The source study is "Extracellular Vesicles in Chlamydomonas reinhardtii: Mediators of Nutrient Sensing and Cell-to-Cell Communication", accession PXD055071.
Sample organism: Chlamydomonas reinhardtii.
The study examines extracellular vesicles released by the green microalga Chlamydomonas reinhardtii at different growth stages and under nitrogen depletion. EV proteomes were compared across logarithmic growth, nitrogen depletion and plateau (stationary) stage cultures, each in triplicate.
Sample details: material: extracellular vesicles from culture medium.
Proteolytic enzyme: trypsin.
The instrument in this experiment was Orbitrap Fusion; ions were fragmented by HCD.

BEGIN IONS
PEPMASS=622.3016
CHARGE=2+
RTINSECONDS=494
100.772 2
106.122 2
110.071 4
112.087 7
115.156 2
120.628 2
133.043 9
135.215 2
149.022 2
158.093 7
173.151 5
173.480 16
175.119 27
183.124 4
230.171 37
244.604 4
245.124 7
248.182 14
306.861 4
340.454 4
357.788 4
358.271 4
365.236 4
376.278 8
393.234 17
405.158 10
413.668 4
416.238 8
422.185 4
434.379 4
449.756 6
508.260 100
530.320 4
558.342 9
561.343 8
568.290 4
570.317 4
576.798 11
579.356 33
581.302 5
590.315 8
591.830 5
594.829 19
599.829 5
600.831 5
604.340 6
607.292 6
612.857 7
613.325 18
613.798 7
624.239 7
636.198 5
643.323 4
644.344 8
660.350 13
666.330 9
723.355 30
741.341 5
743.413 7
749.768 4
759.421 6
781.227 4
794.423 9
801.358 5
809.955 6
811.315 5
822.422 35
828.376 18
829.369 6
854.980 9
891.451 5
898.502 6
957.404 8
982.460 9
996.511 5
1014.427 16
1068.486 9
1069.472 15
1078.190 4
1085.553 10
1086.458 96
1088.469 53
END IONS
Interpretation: [TMT6plex]-GESYGVC[Carbamidomethyl]SR
Confidence in the match: 99%
PTMs: a TMT 6/10/11-plex tag on the N-terminus and carbamidomethylation on C7 | Precursor mass error: +1.7 ppm | Backbone bonds with an ion: 8 of 8 | Source protein: Intron-binding protein aquarius (CHLRE_06g300750v5, A0A2K3DR41) | Protein's organism: Chlamydomonas reinhardtii | Observed mass: 1242.589 Da | Residues whose order the peaks leave open: none
Assigned peaks: y1 = 175.119; y3 = 422.185; y6 = 741.341; y7 = 828.376; y8 = 957.404; b2 = 416.238; b4 = 666.330; b5 = 723.355; b6 = 822.422; b7 = 982.460; b8 = 1069.472; y1-NH3 = 158.093; y2-NH3 = 245.124; y3-NH3 = 405.158; precursor-NH3^2+ = 613.798; Imm-R-NH3 = 112.087; Imm-C(cam) = 133.043; cleaved tag = 230.171